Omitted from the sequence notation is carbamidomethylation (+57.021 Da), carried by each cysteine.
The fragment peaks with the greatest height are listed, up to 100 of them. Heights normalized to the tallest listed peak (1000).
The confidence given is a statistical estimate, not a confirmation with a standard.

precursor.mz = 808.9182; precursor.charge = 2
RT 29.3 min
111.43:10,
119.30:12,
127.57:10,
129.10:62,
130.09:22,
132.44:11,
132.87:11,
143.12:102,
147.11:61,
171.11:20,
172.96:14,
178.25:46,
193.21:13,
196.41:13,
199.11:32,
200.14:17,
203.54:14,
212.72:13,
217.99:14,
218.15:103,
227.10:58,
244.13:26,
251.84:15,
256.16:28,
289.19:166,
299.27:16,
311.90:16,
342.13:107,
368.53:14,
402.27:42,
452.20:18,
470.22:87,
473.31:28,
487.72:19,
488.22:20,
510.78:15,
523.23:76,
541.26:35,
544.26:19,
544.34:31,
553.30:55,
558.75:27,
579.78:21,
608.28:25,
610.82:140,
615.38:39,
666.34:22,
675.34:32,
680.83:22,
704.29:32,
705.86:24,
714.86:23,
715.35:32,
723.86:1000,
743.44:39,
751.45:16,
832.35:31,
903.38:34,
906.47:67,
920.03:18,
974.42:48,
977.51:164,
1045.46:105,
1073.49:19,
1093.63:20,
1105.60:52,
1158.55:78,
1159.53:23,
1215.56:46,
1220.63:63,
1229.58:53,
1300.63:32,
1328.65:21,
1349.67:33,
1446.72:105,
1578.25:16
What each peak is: 147.11 -> y(1) | 218.15 -> y(2) | 289.19 -> y(3) | 402.27 -> y(4) | 473.31 -> y(5) | 544.34 -> y(6) | 615.38 -> y(7) | 743.44 -> y(8) | 906.47 -> y(9) | 977.51 -> y(10) | 1105.60 -> y(11) | 553.30 -> y(11)++ | 1220.63 -> y(12) | 610.82 -> y(12)++ | 1349.67 -> y(13) | 675.34 -> y(13)++ | 1446.72 -> y(14) | 723.86 -> y(14)++ | 171.11 -> b(2) | 1073.49 -> b(10) | 1215.56 -> b(12) | 608.28 -> b(12)++ | 1328.65 -> b(13) | 129.10 -> y(1)-H2O | 130.09 -> y(1)-NH3 | 200.14 -> y(2)-H2O | 714.86 -> y(14)-H2O++ | 715.35 -> y(14)-NH3++ | 143.12 -> a(2) | 199.11 -> internal PE-CO | 227.10 -> internal PE | 244.13 -> internal DK | 256.16 -> internal AAI | 342.13 -> internal PED | 470.22 -> internal PEDK | 541.26 -> internal PEDKA | 704.29 -> internal PEDKAM[+31.9898]
Putative peptide: GIPEDKAM[+31.9898]QAAAIAAK - good, 90%
Mods: dioxidation on M8
Error: -1.3 ppm
Intensity explained: 75%
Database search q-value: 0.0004

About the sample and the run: This one is from Prevotella intermedia ATCC 25611 = DSM 20706. Sample conditions: strain: ATCC 25611. Protease for the digest: trypsin. Analysis was carried out on Orbitrap Fusion Lumos.